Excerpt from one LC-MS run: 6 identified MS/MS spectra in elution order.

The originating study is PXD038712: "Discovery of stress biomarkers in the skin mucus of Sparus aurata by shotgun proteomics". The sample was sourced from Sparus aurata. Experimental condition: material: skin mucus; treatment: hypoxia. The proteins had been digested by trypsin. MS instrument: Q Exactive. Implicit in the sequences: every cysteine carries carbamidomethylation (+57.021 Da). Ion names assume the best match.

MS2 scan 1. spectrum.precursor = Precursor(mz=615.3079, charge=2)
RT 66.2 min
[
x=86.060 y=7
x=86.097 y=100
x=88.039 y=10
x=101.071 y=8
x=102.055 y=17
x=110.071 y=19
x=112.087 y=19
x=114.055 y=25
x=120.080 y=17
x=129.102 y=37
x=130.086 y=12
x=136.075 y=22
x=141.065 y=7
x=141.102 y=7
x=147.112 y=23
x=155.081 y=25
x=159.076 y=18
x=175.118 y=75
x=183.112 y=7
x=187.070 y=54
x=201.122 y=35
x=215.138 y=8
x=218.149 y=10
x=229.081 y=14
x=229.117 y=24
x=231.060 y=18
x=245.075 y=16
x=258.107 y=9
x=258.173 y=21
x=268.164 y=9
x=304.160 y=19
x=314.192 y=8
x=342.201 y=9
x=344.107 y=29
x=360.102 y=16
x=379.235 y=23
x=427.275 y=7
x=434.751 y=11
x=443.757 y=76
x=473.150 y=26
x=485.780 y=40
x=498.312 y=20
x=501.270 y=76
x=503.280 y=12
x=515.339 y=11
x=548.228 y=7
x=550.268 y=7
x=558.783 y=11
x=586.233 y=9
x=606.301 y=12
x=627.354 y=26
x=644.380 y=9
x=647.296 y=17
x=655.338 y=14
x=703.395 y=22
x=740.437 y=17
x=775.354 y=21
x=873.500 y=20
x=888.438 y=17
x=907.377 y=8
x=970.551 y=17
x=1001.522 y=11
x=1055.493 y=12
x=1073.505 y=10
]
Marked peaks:
m/z 86.097: immonium L/I
m/z 443.757: y7²⁺
m/z 501.270: y8²⁺
m/z 175.118: y1
m/z 344.107: b3
m/z 627.354: y5-NH3
m/z 473.150: b4
m/z 114.055: b1
m/z 379.235: y6²⁺
m/z 498.312: y4-NH3
m/z 112.087: immonium R-NH3
m/z 231.060: int. DD
m/z 102.055: immonium E
m/z 740.437: y6-NH3
m/z 360.102: int. DDE
m/z 245.075: int. DE
m/z 229.081: b2
m/z 1055.493: b9
m/z 606.301: precursor-H2O²⁺
m/z 558.783: y9²⁺
m/z 515.339: y4
m/z 434.751: y7-H2O²⁺
m/z 88.039: immonium D
m/z 586.233: b5
m/z 644.380: y5
m/z 314.192: y2-NH3
m/z 427.275: y3-NH3
m/z 550.268: y9-NH3²⁺
m/z 86.060: a1
First choice: (+42.01)-ADDELEAIRR
Match confidence: firm, 99%
Not ruled out: n/a
Elemental formula: C50H84N16O20 | Source protein: Programmed cell death protein 5 (PDCD5, A0A671UWB4) | Residues the ladder does not order: A7-R9

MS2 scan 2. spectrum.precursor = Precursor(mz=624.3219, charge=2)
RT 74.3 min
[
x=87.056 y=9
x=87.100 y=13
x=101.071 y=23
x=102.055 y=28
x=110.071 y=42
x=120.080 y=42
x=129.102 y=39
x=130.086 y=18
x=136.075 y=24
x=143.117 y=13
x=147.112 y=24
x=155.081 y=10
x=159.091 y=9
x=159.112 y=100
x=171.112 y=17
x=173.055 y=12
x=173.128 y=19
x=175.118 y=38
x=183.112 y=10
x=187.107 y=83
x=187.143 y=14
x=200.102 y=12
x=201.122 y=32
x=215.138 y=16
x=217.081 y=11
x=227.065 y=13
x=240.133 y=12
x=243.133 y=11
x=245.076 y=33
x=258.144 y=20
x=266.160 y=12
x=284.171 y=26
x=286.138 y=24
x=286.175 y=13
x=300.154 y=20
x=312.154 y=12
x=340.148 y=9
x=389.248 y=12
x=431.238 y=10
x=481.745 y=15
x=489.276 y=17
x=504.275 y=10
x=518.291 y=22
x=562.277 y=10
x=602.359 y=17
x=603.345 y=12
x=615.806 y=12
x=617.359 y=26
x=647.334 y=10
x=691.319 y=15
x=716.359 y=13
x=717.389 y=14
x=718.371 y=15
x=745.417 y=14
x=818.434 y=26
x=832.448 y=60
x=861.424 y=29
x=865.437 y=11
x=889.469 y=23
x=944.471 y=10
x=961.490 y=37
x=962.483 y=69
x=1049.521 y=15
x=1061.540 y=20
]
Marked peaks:
m/z 159.112: a2
m/z 187.107: b2
m/z 120.080: immonium F
m/z 110.071: immonium H
m/z 129.102: y1-H2O
m/z 861.424: y7
m/z 102.055: immonium E
m/z 284.171: y2
m/z 147.112: y1
m/z 300.154: int. GIE
m/z 258.144: int. VTG
m/z 1061.540: y9
m/z 130.086: y1-NH3
m/z 691.319: y5
m/z 481.745: y8²⁺
m/z 286.175: b3
m/z 240.133: int. VTG-H2O
m/z 266.160: y2-H2O
m/z 615.806: precursor-NH3²⁺
m/z 431.238: y3
m/z 562.277: y4
First choice: SVVTGIEMFHK
Match confidence: good, 90%
Not ruled out: n/a
Elemental formula: C56H90N14O16S | Source protein: Elongation factor Tu (TUFM, A0A671VS84) | Residues the ladder does not order: S1-V2, G5-I6

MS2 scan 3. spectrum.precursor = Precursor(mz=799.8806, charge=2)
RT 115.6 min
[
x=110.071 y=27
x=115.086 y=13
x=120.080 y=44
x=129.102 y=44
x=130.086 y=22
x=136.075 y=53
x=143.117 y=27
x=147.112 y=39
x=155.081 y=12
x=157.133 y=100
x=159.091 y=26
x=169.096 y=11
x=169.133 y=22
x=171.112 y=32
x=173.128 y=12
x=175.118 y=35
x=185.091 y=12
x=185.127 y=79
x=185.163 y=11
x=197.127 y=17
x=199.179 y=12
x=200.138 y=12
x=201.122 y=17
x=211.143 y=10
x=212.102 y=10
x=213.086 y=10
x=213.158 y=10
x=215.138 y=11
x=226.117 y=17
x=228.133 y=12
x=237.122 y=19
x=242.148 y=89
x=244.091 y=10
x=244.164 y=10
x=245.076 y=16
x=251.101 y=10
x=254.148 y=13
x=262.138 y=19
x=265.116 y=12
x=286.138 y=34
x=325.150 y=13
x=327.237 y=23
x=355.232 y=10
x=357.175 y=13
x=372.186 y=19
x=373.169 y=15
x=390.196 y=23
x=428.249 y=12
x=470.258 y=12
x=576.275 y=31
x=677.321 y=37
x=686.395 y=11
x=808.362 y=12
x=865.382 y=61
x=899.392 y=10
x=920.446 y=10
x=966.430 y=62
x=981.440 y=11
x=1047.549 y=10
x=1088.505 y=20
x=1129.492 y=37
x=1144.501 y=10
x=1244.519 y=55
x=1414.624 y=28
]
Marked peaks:
m/z 157.133: a2
m/z 242.148: b3
m/z 185.127: b2
m/z 966.430: y8
m/z 865.382: y7
m/z 1244.519: y10
m/z 136.075: immonium Y
m/z 129.102: y1-H2O
m/z 147.112: y1
m/z 1129.492: y9
m/z 677.321: y5
m/z 286.138: int. GLD
m/z 171.112: int. LG
m/z 576.275: y4
m/z 1414.624: y12
m/z 143.117: int. LG-CO
m/z 159.091: immonium W
m/z 390.196: y3
m/z 327.237: a4
m/z 130.086: y1-NH3
m/z 372.186: y3-H2O
m/z 262.138: y2
m/z 237.122: int. YT-CO
m/z 373.169: y3-NH3
m/z 265.116: int. YT
m/z 808.362: y6
m/z 470.258: b5
m/z 244.091: int. QD
m/z 355.232: b4
First choice: ALGLDYTGMTWQDK
Match confidence: firm, 99%
Not ruled out: n/a
Elemental formula: C71H107N17O23S | Source protein: Xaa-Pro aminopeptidase 1 (XPNPEP1, A0A671WIK1) | Residues the ladder does not order: A1-L2

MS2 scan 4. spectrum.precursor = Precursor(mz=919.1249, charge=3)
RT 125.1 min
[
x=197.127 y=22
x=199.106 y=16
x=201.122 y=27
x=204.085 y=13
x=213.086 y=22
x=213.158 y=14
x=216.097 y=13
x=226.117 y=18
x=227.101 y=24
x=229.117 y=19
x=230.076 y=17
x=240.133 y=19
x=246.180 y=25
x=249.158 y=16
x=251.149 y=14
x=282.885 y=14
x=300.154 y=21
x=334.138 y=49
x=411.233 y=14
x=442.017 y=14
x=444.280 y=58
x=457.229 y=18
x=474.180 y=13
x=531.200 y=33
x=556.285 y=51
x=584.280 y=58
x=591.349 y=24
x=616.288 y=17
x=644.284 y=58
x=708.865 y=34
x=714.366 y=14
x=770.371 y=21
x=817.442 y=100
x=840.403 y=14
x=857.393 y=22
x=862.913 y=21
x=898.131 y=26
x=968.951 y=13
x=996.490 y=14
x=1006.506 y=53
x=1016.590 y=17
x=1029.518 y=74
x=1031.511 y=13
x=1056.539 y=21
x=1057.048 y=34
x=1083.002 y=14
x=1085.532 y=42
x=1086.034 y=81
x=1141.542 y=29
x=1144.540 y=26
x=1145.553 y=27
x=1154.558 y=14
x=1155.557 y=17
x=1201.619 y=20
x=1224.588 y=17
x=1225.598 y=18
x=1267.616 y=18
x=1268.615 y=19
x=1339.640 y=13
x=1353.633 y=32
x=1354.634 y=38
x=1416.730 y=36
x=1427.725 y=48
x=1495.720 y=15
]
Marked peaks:
m/z 644.284: b5
m/z 1006.506: y8
m/z 1416.730: y12
m/z 708.865: y12²⁺
m/z 1057.048: y21²⁺ 13C
m/z 531.200: b4
m/z 246.180: y2
m/z 1056.539: y21²⁺
m/z 1201.619: y24-NH3²⁺
m/z 1268.615: b13
m/z 240.133: int. APA
m/z 226.117: int. GAP
m/z 616.288: a5
m/z 1155.557: b11 13C
m/z 411.233: int. PANK
m/z 1154.558: b11
m/z 840.403: b7
m/z 1339.640: b14
m/z 216.097: int. TGG
m/z 474.180: b3
First choice: (+42.01)-M(+15.99)FHGIPVTGGVGGAPANKPELYEEVK
Match confidence: good, 90%
Not ruled out: n/a
Elemental formula: C124H191N31O38S | Source protein: Vacuolar protein sorting-associated protein 28 homolog (VPS28, A0A671UEM2) | Residues the ladder does not order: M1-H3, P6-V7, T8-V11, P15-K18, P19-E24, V25-K26

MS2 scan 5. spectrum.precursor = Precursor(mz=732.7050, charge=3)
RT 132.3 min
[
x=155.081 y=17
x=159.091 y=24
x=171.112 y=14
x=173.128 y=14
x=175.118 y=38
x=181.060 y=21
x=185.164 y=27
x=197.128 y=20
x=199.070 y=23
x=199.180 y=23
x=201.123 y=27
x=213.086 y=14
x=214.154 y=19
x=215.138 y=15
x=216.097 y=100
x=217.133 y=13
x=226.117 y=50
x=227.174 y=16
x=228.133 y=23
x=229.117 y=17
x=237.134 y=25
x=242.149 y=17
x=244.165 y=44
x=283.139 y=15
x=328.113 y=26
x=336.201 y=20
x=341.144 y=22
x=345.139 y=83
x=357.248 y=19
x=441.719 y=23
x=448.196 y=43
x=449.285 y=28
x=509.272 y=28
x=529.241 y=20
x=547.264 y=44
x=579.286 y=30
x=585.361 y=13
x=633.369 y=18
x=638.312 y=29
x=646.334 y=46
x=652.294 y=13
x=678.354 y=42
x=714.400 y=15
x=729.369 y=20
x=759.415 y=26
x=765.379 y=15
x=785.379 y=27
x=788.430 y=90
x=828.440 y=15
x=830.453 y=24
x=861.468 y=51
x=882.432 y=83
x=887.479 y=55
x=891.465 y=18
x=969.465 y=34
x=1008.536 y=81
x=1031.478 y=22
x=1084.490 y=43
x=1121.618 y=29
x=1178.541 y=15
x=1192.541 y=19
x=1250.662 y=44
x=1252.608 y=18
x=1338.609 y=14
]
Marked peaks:
m/z 678.354: y6
m/z 175.118: y1
m/z 579.286: y5
m/z 449.285: b4
m/z 759.415: y7-H2O
m/z 237.134: b2
m/z 336.201: b3
m/z 1192.541: b11
m/z 891.465: y8
First choice: HVVLPVDDDSDLNVVAAFDR
Match confidence: good, 90%
Not ruled out: n/a
Elemental formula: C96H150N26O33 | Source protein: Retinoblastoma-binding protein 5 (RBBP5, A0A671XZT9) | Residues the ladder does not order: H1-V2, P5-D11, N13-V14, A16-D19

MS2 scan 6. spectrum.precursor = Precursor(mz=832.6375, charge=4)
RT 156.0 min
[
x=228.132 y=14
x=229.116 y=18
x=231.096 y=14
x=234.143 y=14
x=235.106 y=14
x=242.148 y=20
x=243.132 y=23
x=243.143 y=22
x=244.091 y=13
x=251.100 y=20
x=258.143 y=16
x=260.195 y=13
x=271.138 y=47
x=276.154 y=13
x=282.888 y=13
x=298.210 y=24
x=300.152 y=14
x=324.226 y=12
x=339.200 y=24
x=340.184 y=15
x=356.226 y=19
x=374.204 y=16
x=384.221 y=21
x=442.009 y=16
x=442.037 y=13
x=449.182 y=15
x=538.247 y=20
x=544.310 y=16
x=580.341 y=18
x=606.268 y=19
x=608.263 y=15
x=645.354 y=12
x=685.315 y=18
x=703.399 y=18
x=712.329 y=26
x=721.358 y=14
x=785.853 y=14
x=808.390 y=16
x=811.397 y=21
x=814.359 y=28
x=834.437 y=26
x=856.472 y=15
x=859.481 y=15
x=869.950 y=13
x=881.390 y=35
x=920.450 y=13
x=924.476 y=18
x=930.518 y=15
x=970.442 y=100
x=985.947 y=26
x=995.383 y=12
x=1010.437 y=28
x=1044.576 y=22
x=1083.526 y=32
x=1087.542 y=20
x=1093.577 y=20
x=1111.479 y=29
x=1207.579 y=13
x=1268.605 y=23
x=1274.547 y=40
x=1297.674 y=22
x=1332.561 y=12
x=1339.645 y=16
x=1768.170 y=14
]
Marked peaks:
m/z 271.138: b4
m/z 1274.547: y10
m/z 881.390: y7
m/z 1111.479: y9
m/z 1010.437: y8
m/z 243.143: a4
m/z 384.221: b5
m/z 606.268: y5
m/z 356.226: a5
m/z 234.143: y2
First choice: GAAAIFMMQLDDHLGGSPIQYTEFQNEESK
Match confidence: good, 90%
Not ruled out: n/a
Elemental formula: C145H219N37O49S2 | Source protein: Scinderin like a (scinla, A0A671V506) | Residues the ladder does not order: G1-A4, F6-Q20, F24-Q25, N26-E28, S29-K30